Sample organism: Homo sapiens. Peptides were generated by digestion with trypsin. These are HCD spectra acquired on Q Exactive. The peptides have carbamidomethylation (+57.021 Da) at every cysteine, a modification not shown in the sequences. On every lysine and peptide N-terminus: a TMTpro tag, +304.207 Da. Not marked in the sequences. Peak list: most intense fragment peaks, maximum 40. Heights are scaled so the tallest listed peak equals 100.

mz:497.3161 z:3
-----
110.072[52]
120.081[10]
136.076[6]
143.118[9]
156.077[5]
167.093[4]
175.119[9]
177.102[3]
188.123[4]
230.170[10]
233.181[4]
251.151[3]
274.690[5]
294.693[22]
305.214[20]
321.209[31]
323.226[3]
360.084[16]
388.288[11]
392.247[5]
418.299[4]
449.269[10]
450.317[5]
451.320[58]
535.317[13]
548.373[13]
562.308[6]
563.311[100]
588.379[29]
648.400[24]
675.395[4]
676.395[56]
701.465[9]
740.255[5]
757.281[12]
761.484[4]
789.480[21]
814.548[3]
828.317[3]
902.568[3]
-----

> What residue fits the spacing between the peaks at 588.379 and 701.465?
The gap equals 113.086 and corresponds to leucine or isoleucine (L/I), which has a residue mass of 113.084.

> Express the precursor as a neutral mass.
1488.926 Da, found by subtracting 1.00728 from the m/z and multiplying the difference by 3.

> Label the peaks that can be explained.
451.32 (y1 +K) | 588.38 (y2 +H) | 294.69 (y2^2+) | 701.47 (y3 +L) | 814.55 (y4 +L) | 392.25 (b1 +S) | 449.27 (b2 +G) | 563.31 (b3 +N) | 676.40 (b4 +I) | 789.48 (b5 +L) | 902.57 (b6 +L) | 535.32 (a3) | 648.40 (a4) | 761.48 (a5) | 251.15 (internal LH) | 110.07 (imm H) | 305.21 (whole tag)

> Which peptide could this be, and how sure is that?
SGNILLHK
Probability correct: 0.99
Lower-ranked matches: -

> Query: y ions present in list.
y1, y2, y3 and y4.

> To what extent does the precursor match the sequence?
Theoretical m/z = 497.3164, thus error = -0.6 ppm.